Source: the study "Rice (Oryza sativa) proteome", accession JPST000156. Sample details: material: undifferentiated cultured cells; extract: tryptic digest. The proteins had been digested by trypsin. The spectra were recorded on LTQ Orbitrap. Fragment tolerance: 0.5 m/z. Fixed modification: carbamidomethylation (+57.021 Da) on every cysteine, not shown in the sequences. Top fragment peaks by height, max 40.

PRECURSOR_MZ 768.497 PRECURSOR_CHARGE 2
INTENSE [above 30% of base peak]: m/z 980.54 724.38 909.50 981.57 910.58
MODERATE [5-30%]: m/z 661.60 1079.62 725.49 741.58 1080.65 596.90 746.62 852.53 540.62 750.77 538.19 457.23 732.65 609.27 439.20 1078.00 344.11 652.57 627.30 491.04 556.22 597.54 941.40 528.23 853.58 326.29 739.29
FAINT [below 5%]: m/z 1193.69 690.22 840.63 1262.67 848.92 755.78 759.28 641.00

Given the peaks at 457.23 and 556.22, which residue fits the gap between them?
Taking the difference yields 98.99, in agreement with valine (V), residue mass 99.07.

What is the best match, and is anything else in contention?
{"TLELVAGKPLLLLR": "very high"}

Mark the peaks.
{"980.54": "y9", "724.38": "y6", "909.50": "y8", "981.57": "y9 13C", "910.58": "y8 13C", "661.60": "y12++", "1079.62": "y10", "725.49": "y6 13C", "1080.65": "y10 13C", "596.90": "y11++", "852.53": "y7", "540.62": "y10++", "538.19": "b5-H2O", "457.23": "b4", "609.27": "b6-H2O", "439.20": "b4-H2O", "344.11": "b3", "491.04": "y9++", "556.22": "b5", "528.23": "a5", "853.58": "y7 13C"}

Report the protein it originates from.
N-acyl-aliphatic-L-amino acid amidohydrolase (P0711H09.5, Q6Z8P2), residues 81 to 94.

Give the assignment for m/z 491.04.
m/z 491.04 is y9++: the last 9 residues (AGKPLLLLR), charge 2+.

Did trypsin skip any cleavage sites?
No, none.